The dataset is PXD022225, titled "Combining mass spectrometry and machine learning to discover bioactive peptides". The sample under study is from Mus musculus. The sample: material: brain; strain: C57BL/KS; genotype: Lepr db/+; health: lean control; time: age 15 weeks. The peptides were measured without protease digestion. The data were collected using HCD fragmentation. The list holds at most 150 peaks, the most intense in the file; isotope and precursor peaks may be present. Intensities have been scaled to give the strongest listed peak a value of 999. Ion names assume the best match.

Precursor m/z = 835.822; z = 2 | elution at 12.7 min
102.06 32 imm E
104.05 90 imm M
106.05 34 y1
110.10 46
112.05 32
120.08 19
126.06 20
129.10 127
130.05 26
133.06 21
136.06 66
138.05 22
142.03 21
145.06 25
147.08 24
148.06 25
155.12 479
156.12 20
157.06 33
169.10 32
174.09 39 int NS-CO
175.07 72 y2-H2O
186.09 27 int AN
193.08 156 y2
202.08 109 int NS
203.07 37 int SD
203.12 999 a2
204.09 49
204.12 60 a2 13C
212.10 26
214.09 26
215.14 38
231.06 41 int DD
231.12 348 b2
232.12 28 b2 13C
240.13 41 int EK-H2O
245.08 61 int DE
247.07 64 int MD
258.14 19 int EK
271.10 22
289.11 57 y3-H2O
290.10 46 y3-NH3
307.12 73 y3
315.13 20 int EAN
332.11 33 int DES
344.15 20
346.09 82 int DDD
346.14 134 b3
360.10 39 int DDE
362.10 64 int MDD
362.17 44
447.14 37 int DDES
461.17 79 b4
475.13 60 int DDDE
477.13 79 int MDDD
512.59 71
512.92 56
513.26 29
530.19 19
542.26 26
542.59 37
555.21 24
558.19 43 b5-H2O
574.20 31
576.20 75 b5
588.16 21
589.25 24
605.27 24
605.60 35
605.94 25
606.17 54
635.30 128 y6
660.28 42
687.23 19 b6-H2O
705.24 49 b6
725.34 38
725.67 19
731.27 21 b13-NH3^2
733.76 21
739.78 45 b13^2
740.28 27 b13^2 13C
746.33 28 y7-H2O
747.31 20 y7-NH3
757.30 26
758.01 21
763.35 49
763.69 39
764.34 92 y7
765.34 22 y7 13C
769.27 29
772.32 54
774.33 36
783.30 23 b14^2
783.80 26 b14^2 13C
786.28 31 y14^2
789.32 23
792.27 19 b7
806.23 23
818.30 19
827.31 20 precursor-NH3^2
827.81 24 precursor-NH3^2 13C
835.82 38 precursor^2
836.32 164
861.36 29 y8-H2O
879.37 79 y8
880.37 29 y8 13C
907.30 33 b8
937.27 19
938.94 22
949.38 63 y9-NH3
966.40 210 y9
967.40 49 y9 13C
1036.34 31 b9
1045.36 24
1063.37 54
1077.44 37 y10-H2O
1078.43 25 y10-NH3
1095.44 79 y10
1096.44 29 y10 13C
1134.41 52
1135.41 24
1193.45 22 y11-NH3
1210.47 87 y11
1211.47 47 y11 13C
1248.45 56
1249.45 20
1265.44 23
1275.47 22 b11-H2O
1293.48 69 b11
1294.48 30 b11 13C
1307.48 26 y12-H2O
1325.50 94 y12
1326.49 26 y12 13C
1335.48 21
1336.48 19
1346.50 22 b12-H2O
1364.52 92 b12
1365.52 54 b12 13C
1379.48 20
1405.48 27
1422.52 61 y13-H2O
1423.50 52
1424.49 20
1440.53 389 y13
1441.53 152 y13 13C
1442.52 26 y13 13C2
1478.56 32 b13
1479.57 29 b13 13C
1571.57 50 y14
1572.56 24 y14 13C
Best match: VMDDDESDEKEANSS
How sure: 0.99
Elemental formula: C63H99N17O34S
Backbone bonds with an ion: 13 of 14
Source protein: NFU1 iron-sulfur cluster scaffold homolog, mitochondrial (Nfu1, Q9QZ23)
Residues: 241-255
Order taken from the database: K10-E11